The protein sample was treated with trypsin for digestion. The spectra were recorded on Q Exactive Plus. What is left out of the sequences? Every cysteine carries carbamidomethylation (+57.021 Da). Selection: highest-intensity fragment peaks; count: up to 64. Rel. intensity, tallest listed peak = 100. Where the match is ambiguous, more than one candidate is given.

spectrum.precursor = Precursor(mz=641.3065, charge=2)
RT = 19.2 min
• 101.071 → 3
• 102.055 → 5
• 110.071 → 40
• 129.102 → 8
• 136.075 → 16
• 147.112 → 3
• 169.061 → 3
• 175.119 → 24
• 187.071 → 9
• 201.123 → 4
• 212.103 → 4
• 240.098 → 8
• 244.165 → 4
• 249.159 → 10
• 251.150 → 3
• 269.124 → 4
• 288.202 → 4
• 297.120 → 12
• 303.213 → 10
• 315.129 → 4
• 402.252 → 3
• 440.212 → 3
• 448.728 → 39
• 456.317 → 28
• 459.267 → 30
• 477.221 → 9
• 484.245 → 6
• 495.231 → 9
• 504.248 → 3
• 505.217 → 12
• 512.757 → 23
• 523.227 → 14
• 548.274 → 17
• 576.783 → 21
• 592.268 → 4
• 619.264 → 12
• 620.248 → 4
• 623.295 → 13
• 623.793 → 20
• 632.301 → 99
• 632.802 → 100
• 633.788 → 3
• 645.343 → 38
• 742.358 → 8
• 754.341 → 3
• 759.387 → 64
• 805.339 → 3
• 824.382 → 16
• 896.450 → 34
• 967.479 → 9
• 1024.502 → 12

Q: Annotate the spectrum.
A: 175.12 is y1 +R | 288.20 is y2 +L | 459.27 is y4 +GN | 645.34 is y5 +W | 759.39 is y6 +N | 896.45 is y7 +H | 448.73 is y7++ | 967.48 is y8 +A | 484.25 is y8++ | 1024.50 is y9 +G | 512.76 is y9++ | 548.27 is y10++ +A | 576.78 is y11++ +G | 187.07 is b2 +EG | 315.13 is b4 +AG | 523.23 is b6 +AH | 742.36 is y6-NH3 | 440.21 is y7-NH3++ | 504.25 is y9-NH3++ | 169.06 is b2-H2O | 240.10 is b3-H2O | 297.12 is b4-H2O | 505.22 is b6-H2O | 619.26 is b7-H2O | 620.25 is b7-NH3 | 805.34 is b8-H2O | 102.06 is a1 | 495.23 is a6 | 632.30 is prec-H2O++ | 632.80 is prec-NH3++ | 110.07 is H immonium

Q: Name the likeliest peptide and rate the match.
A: EGAGAHNWGNLR [high]

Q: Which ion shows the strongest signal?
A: m/z 632.802, ion prec-NH3++, the whole peptide after loss of ammonia.